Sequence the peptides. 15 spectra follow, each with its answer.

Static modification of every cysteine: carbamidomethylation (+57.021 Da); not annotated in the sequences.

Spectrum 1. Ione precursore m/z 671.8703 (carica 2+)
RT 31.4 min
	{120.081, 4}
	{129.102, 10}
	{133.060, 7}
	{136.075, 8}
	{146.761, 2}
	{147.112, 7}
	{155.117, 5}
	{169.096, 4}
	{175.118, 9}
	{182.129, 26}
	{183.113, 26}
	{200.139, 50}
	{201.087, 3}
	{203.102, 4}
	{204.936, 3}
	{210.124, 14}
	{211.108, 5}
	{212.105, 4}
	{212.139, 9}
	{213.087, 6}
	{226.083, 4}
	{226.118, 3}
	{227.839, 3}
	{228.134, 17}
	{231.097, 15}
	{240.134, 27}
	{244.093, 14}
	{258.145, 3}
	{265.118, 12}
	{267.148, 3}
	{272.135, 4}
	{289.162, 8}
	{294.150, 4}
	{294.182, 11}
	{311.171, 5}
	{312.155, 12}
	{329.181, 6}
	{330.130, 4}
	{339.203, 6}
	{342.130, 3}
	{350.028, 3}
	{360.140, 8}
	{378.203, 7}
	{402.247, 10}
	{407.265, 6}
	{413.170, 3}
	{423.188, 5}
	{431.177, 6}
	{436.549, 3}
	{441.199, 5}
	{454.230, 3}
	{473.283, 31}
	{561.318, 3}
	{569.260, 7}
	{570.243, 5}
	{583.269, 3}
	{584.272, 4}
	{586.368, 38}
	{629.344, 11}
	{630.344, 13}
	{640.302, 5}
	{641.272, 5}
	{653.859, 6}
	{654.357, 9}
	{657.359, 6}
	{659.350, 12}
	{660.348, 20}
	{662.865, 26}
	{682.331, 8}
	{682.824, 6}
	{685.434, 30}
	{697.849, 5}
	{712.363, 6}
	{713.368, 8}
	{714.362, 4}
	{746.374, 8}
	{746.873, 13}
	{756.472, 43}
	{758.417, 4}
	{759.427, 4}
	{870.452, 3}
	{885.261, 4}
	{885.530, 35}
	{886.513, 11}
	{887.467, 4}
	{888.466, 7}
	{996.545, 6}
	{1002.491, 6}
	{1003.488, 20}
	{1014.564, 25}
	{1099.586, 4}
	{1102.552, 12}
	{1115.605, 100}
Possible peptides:
#1 QVTEEAVLALNR (secure)
Peak identities:
175.118  y1
200.139  a2
201.087  EA internal
203.102  TE-28 internal
210.124  b2-18
211.108  b2-17
213.087  TE-18 internal
228.134  b2
231.097  TE internal
272.135  y2-17
289.162  y2
311.171  b3-18
312.155  b3-17
329.181  b3
330.130  EEA internal
342.130  TEE-18 internal
360.140  TEE internal
402.247  y3
431.177  TEEA internal
441.199  b4-17
473.283  y4
569.260  b5-18
570.243  b5-17
586.368  y5
640.302  b6-18
641.272  b6-17
662.865  p-18^2
685.434  y6
756.472  y7
870.452  b8
996.545  y9-18
1014.564  y9
1115.605  y10

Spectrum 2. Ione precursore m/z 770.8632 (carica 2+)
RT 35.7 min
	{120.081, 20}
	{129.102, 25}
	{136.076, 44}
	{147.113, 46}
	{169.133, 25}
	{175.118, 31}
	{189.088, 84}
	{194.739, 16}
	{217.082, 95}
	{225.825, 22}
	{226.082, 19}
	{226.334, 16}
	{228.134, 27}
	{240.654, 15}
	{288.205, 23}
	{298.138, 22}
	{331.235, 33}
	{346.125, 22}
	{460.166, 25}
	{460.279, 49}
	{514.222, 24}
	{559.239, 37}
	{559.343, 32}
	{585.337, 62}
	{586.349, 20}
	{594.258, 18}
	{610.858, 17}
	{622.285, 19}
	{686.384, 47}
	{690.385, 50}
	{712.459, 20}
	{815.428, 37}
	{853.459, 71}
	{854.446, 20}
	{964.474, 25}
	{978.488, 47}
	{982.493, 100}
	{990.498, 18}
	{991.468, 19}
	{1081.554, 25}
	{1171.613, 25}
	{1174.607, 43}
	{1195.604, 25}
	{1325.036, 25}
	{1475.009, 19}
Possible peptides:
#1 SEENVEYMVEAIK (secure)
Peak identities:
129.102  y1-18
136.076  imm Y
147.113  y1
189.088  a2
217.082  b2
331.235  y3
346.125  b3
460.166  b4
460.279  y4
559.239  b5
559.343  y5
690.385  y6
853.459  y7
964.474  y8-18
982.493  y8
1081.554  y9
1195.604  y10

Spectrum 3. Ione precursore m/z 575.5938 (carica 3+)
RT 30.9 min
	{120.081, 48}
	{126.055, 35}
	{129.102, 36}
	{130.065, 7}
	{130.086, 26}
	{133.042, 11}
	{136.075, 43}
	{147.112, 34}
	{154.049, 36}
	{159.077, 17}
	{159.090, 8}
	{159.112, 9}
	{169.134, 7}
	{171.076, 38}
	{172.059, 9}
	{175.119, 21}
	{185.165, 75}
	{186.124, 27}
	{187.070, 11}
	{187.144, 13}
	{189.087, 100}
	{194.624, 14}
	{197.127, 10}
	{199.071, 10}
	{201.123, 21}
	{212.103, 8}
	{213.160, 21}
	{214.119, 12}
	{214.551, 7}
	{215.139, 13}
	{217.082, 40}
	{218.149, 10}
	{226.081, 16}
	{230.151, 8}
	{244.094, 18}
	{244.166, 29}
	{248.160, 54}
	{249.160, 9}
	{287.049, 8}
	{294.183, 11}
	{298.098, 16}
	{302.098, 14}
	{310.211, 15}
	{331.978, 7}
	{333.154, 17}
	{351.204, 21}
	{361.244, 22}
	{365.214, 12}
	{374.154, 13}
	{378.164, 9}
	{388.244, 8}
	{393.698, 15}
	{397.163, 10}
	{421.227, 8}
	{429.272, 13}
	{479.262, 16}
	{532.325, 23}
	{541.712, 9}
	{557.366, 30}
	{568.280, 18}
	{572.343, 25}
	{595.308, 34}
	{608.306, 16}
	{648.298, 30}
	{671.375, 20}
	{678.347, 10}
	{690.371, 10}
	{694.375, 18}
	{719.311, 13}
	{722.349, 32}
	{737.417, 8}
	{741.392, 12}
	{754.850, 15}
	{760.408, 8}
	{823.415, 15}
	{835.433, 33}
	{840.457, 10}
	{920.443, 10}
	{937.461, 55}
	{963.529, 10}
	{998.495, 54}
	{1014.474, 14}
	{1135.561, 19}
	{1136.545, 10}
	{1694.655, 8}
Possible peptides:
#1 SENVCHYLNEQGFK (secure)
Peak identities:
120.081  imm F
129.102  y1-18
130.086  y1-17
133.042  imm C(cam)
136.075  imm Y
147.112  y1
189.087  a2
199.071  b2-18
217.082  b2
294.183  y2
333.154  QGF internal
351.204  y3
397.163  VCH internal
479.262  y4
568.280  y9^2
608.306  y5
648.298  y10^2
722.349  y6
754.850  y12^2
835.433  y7
998.495  y8
1135.561  y9

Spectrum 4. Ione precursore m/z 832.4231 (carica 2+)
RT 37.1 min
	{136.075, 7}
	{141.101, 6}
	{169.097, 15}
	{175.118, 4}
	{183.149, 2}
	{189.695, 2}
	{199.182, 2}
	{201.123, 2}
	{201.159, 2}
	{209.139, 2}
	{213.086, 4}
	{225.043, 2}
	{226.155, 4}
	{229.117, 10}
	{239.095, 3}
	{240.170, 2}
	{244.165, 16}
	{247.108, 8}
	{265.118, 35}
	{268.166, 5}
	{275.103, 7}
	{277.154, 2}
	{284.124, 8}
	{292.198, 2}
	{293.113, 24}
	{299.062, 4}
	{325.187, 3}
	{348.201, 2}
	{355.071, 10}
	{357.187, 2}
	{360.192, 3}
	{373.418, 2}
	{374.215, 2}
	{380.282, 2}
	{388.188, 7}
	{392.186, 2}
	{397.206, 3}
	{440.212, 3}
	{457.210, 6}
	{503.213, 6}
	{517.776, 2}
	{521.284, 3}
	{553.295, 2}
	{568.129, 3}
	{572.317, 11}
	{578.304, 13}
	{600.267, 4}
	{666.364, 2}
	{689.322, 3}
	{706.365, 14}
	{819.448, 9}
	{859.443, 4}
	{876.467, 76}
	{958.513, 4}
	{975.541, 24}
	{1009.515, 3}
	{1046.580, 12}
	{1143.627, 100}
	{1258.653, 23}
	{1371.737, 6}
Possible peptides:
#1 EYIDPAVGLQGFQAR (secure)
Peak identities:
136.075  imm Y
141.101  PA-28 internal
169.097  PA internal
175.118  y1
201.123  ID-28 internal
213.086  DP internal
229.117  ID internal
265.118  a2
268.166  PAV internal
275.103  b2-18
277.154  YI internal
284.124  DPA internal
293.113  b2
325.187  PAVG internal
357.187  y3-17
374.215  y3
388.188  b3-18
397.206  IDPA internal
503.213  b4-18
521.284  y4
572.317  y11^2
578.304  y5
600.267  b5-18
689.322  b6
706.365  y6
819.448  y7
859.443  y8-17
876.467  y8
958.513  y9-17
975.541  y9
1046.580  y10
1143.627  y11
1258.653  y12
1371.737  y13

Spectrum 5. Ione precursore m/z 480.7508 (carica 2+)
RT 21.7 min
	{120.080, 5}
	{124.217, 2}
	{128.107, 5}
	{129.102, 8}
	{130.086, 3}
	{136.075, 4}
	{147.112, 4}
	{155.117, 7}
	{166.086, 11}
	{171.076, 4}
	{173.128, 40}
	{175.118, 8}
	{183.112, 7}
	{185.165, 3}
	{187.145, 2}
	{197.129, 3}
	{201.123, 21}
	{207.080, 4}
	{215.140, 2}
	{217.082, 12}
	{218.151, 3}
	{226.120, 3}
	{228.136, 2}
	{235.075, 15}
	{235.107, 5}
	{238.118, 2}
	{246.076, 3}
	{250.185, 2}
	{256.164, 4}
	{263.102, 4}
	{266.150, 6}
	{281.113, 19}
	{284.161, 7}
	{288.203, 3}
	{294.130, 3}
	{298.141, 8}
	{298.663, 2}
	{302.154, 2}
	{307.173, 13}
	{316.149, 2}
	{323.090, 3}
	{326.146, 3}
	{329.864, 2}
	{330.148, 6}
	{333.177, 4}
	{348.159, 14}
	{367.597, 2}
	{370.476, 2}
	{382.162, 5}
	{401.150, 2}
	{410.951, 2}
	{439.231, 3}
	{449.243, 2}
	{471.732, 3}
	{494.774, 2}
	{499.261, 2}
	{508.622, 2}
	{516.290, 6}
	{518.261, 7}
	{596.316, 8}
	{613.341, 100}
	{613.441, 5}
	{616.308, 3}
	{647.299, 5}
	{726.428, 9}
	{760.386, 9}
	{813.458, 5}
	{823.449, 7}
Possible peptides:
#1 M(ox)SIPNNLR (secure)
Peak identities:
171.076  b2-64
175.118  y1
207.080  a2
235.075  b2
284.161  b3-64
288.203  y2
298.663  y5-17^2
307.173  y5^2
326.146  PNN internal
330.148  b3-18
348.159  b3
439.231  IPNN internal
499.261  y4-17
516.290  y4
596.316  y5-17
613.341  y5
726.428  y6
813.458  y7

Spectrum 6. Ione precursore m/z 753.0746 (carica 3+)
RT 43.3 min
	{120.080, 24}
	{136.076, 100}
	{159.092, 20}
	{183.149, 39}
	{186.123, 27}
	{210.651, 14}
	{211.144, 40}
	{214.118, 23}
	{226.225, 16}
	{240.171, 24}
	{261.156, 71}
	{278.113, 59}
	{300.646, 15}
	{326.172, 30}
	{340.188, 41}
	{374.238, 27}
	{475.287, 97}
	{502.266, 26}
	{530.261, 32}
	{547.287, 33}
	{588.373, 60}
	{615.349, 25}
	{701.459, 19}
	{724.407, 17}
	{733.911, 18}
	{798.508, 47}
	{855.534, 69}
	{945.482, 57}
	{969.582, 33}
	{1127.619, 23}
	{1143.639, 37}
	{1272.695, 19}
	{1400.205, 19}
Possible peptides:
#1 GLYNVIDPLESSNGPIITIGGK (secure)
Peak identities:
136.076  imm Y
183.149  PL-28 internal
186.123  y2-18
211.144  PL internal
214.118  NV internal
261.156  y3
278.113  YN internal
326.172  IDP internal
340.188  PLE internal
374.238  y4
475.287  y5
530.261  b5-17
547.287  b5
588.373  y6
701.459  y7
798.508  y8
855.534  y9
969.582  y10
1143.639  y12
1272.695  y13

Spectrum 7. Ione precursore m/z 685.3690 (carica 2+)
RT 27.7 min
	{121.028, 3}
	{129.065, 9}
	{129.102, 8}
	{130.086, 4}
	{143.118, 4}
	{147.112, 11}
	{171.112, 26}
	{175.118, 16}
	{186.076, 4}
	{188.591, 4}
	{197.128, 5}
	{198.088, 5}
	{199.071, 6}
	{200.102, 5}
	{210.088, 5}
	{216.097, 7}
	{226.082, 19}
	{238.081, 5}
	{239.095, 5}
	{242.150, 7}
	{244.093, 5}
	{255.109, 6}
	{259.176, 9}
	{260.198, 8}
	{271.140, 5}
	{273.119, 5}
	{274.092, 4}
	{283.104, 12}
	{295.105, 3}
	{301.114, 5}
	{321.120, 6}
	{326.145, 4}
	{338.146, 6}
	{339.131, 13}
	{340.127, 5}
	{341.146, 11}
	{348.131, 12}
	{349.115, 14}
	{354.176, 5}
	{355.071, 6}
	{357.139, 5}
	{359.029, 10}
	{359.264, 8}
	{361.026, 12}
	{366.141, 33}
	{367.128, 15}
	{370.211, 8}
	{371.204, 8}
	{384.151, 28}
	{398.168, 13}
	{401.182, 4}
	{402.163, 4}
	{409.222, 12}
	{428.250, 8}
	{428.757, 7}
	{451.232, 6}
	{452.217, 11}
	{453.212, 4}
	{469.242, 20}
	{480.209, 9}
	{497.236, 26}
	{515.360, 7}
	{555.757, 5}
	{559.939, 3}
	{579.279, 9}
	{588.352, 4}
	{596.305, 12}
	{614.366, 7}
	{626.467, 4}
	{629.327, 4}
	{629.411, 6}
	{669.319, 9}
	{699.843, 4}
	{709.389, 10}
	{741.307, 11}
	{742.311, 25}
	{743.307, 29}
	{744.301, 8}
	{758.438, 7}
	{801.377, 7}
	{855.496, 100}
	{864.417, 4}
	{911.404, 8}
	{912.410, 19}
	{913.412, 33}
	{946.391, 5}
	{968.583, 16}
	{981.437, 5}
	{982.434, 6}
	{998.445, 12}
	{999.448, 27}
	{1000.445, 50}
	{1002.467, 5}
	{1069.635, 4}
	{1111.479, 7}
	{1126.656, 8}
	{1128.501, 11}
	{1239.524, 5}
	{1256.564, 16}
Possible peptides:
#1 ENGTLPENGVVLK (secure)
Peak identities:
129.102  y1-18
130.086  y1-17
147.112  y1
216.097  a2
226.082  b2-18
244.093  b2
260.198  y2
271.140  NGV internal
273.119  a3
283.104  b3-18
301.114  b3
341.146  PEN internal
359.264  y3
370.211  NGVV internal
371.204  y7-17^2
384.151  b4-18
398.168  PENG internal
402.163  b4
428.250  y8^2
497.236  b5-18
515.360  y5
596.305  PENGVV internal
758.438  y7
855.496  y8
912.410  b9
968.583  y9
1069.635  y10
1126.656  y11

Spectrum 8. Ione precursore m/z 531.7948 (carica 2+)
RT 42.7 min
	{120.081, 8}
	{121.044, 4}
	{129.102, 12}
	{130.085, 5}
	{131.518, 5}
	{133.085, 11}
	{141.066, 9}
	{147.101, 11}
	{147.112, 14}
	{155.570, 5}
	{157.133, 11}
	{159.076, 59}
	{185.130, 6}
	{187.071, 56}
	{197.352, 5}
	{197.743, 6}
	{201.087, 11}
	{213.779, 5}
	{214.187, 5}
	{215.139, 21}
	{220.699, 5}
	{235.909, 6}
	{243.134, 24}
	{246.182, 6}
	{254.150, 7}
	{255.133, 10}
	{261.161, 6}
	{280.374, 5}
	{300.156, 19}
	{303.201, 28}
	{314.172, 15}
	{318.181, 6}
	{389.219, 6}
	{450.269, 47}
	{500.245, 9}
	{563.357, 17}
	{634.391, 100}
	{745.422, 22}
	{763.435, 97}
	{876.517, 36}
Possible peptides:
#1 DALEAIFGVK (secure)
Peak identities:
120.081  imm F
129.102  y1-18
130.085  y1-17
147.112  y1
157.133  AL-28 internal
159.076  a2
185.130  AL internal
187.071  b2
201.087  EA internal
215.139  LE-28 internal
243.134  LE internal
246.182  y2
261.161  IF internal
300.156  b3
303.201  y3
314.172  ALE internal
318.181  IFG internal
389.219  AIFG internal
450.269  y4
500.245  b5
563.357  y5
634.391  y6
745.422  y7-18
763.435  y7
876.517  y8

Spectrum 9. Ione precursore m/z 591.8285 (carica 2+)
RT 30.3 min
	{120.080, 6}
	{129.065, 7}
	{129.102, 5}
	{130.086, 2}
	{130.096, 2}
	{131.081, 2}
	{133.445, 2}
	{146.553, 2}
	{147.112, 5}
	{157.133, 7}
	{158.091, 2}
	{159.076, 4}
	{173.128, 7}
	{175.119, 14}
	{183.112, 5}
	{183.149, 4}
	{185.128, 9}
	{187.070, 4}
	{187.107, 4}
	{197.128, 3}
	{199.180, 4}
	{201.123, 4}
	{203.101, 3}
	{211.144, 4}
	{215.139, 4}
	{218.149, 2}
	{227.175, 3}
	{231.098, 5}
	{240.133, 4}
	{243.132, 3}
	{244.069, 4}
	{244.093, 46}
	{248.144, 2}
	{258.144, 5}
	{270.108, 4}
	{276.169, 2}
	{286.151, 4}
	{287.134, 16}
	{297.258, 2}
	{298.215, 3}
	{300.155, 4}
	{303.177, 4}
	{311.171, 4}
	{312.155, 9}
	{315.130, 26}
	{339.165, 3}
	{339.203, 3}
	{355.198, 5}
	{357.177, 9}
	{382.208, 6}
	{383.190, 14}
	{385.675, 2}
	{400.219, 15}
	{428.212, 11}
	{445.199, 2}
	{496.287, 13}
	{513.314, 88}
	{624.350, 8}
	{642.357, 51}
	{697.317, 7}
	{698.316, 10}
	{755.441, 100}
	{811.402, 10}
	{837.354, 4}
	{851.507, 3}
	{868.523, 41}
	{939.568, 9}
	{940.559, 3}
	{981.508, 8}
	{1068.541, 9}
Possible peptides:
#1 AGDALLEPIQR (secure)
Peak identities:
129.065  b2
157.133  AL-28 internal
158.091  y1-17
159.076  DA-28 internal
175.119  y1
183.149  PI-28 internal
185.128  AL internal
187.070  DA internal
199.180  LL-28 internal
211.144  PI internal
215.139  LE-28 internal
227.175  LL internal
243.132  LE internal
244.093  b3
286.151  y2-17
287.134  a4
298.215  ALL internal
300.155  DAL internal
303.177  y2
315.130  b4
339.203  PIQ internal
357.177  GDAL internal
400.219  a5
428.212  b5
496.287  y4-17
513.314  y4
624.350  y5-18
642.357  y5
755.441  y6
868.523  y7
939.568  y8

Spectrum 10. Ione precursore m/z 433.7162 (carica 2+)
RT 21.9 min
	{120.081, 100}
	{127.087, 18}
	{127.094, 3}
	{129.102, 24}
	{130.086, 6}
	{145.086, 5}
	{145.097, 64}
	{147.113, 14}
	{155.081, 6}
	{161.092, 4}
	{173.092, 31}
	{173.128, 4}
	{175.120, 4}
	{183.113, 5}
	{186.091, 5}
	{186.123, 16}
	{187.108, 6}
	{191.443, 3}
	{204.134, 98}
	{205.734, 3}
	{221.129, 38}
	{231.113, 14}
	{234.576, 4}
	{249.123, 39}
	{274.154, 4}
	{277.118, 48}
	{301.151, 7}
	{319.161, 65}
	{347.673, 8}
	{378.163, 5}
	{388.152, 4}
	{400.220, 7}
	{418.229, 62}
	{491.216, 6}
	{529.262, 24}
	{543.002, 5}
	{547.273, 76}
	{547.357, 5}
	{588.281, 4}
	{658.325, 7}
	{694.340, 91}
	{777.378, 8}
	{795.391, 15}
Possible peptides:
#1 ATFEVDGK (secure)
Peak identities:
120.081  imm F
129.102  y1-18
130.086  y1-17
145.097  a2
147.113  y1
155.081  b2-18
173.092  b2
186.123  y2-18
187.108  y2-17
204.134  y2
221.129  TF-28 internal
231.113  TF-18 internal
249.123  TF internal
277.118  FE internal
301.151  y3-18
319.161  y3
347.673  y6^2
378.163  TFE internal
400.220  y4-18
418.229  y4
491.216  FEVD internal
529.262  y5-18
547.273  y5
694.340  y6
777.378  y7-18
795.391  y7

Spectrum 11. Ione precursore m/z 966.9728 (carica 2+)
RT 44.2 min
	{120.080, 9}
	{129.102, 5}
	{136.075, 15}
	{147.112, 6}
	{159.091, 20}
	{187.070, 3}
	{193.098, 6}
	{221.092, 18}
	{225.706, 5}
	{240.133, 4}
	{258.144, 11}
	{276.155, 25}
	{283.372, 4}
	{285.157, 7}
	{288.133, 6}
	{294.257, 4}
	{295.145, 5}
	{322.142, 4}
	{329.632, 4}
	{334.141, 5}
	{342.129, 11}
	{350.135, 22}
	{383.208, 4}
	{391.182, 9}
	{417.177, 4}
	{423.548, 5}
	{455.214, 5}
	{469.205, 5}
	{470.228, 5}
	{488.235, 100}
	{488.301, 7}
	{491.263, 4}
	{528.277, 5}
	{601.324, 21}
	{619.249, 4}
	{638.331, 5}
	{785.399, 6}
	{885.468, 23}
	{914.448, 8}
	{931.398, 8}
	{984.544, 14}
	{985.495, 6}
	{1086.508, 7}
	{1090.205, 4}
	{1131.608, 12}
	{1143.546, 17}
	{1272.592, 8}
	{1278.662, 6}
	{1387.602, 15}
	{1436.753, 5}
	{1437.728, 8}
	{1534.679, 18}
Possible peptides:
#1 YGEFGTFFVGNILPDEK (secure)
Peak identities:
120.080  imm F
129.102  y1-18
136.075  imm Y
147.112  y1
187.070  GE internal
193.098  a2
221.092  b2
258.144  y2-18
276.155  y2
285.157  GNI internal
295.145  FF internal
322.142  a3
334.141  GEF internal
342.129  PDE internal
350.135  b3
391.182  y3
455.214  LPDE internal
470.228  y4-18
488.235  y4
601.324  y5
885.468  y8
931.398  b8-18
984.544  y9
1131.608  y10
1278.662  y11
1436.753  y13

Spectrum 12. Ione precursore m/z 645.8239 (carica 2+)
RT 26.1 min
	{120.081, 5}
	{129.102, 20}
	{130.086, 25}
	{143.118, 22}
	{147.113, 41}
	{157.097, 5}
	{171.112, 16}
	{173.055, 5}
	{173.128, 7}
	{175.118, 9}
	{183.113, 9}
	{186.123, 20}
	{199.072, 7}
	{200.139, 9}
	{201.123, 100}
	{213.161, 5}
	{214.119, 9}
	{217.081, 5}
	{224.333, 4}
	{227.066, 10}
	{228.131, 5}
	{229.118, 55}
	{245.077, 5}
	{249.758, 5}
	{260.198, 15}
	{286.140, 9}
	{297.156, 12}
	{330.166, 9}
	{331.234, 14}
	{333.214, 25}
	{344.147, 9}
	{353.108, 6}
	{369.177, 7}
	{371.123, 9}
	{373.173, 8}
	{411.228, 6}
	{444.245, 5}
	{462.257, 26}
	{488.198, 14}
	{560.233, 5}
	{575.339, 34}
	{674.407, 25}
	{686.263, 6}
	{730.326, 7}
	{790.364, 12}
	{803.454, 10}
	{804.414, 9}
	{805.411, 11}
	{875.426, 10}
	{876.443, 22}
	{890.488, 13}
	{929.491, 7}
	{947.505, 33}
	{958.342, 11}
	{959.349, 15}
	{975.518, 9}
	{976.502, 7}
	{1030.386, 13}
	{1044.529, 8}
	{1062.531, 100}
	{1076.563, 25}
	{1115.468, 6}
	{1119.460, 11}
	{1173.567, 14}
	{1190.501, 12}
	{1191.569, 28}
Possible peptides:
#1 VEDGSEVIESVK (secure)
Peak identities:
129.102  y1-18
130.086  y1-17
147.113  y1
173.055  DG internal
199.072  SE-18 internal
201.123  a2
213.161  VI internal
217.081  SE internal
227.066  ED-18 internal
229.118  b2
245.077  ED internal
330.166  IES internal
333.214  y3
344.147  b3
373.173  GSEV internal
444.245  y4-18
462.257  y4
488.198  b5
575.339  y5
674.407  y6
803.454  y7
890.488  y8
929.491  y9-18
947.505  y9
1044.529  y10-18
1062.531  y10
1173.567  y11-18
1191.569  y11

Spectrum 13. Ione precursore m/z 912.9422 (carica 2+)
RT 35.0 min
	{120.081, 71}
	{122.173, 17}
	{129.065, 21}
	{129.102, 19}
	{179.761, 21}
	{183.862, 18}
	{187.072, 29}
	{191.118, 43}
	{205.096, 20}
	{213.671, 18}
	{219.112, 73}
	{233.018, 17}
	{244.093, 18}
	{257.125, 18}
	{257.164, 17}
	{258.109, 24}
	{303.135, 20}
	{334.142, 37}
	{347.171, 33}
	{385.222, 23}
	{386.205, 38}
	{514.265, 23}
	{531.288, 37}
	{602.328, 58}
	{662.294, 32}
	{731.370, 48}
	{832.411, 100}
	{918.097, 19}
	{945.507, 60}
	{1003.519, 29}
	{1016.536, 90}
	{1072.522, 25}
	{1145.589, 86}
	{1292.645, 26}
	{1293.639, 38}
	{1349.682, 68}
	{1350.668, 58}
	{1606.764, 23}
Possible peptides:
#1 FAAGEGFEALTEAQQQK (secure)
Peak identities:
120.081  imm F
129.065  AG internal
129.102  y1-18
187.072  GE internal
191.118  a2
205.096  GF internal
219.112  b2
244.093  GEG internal
257.125  QQ internal
258.109  AGE internal
334.142  EGF internal
347.171  b4
385.222  y3-18
386.205  y3-17
514.265  y4-17
531.288  y4
602.328  y5
662.294  b7-18
731.370  y6
832.411  y7
945.507  y8
1016.536  y9
1145.589  y10
1292.645  y11
1293.639  y11 iso1
1349.682  y12
1606.764  y15

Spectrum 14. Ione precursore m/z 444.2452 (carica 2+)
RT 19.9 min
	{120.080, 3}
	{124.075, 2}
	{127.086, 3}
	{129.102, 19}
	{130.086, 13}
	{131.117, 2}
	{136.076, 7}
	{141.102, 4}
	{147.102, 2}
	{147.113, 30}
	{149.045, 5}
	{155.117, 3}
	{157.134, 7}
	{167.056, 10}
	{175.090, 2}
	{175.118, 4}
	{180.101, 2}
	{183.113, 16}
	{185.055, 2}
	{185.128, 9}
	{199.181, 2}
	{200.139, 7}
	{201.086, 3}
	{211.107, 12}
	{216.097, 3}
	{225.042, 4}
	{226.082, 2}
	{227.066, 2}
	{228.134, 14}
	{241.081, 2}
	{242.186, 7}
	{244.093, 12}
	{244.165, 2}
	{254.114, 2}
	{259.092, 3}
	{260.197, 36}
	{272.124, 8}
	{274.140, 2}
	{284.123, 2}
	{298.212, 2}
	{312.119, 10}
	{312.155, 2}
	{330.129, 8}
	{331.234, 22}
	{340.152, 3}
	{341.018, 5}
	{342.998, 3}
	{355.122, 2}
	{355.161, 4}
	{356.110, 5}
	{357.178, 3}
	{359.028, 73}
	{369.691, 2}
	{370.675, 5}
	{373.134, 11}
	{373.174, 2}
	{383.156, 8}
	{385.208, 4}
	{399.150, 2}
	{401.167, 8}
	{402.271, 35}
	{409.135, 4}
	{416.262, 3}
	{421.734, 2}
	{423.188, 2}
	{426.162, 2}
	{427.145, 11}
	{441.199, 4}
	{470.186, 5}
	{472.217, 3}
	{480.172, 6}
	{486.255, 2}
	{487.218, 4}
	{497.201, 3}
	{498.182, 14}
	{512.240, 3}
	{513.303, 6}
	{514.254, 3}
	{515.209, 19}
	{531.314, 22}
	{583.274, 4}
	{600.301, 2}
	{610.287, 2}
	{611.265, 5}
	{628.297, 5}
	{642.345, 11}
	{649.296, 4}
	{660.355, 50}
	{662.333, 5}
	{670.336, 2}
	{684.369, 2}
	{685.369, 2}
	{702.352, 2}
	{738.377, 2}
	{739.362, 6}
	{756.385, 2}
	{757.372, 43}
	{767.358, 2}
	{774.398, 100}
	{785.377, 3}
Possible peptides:
#1 INEEAALK (secure)
Peak identities:
129.102  y1-18
130.086  y1-17
147.113  y1
157.134  AL-28 internal
185.128  AL internal
200.139  a2
201.086  EA internal
211.107  b2-17
216.097  NE-28 internal
226.082  NE-18 internal
228.134  b2
241.081  EE-18 internal
242.186  y2-18
244.093  NE internal
254.114  EAA-18 internal
259.092  EE internal
260.197  y2
272.124  EAA internal
312.119  EEA-18 internal
330.129  EEA internal
331.234  y3
340.152  b3-17
355.122  NEE-18 internal
357.178  b3
373.134  NEE internal
385.208  EAAL internal
401.167  EEAA internal
402.271  y4
513.303  y5-18
531.314  y5
600.301  a6
610.287  b6-18
611.265  b6-17
628.297  b6
642.345  y6-18
660.355  y6
756.385  y7-18
757.372  y7-17
774.398  y7

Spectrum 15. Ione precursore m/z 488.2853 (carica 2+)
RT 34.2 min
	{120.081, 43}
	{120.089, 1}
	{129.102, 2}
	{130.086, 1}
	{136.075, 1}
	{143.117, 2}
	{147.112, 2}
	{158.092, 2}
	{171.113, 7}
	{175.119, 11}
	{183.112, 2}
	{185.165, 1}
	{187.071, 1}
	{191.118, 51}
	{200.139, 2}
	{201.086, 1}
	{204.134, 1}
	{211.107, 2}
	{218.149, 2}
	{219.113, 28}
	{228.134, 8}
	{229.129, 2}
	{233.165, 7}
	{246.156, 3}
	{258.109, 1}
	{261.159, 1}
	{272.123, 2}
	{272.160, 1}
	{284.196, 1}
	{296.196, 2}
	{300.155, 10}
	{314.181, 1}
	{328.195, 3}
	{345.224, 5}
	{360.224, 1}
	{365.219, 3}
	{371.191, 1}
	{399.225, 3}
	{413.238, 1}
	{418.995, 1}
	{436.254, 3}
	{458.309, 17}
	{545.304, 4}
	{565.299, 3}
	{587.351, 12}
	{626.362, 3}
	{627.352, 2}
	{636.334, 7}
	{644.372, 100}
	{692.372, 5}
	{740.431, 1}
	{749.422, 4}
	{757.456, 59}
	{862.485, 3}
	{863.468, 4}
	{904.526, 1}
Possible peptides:
#1 AFIGEIVAR (secure)
Peak identities:
120.081  imm F
143.117  IG-28 internal
158.092  y1-17
171.113  IG internal
175.119  y1
187.071  GE internal
191.118  a2
219.113  b2
229.129  y2-17
233.165  FI-28 internal
246.156  y2
261.159  FI internal
284.196  IVA internal
300.155  IGE internal
328.195  y3-17
345.224  y3
399.225  GEIV internal
413.238  IGEI internal
458.309  y4
587.351  y5
626.362  y6-18
627.352  y6-17
644.372  y6
740.431  y7-17
757.456  y7
904.526  y8

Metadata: Proteins were digested with trypsin. Fragmentation: HCD; instrument: Q Exactive HF.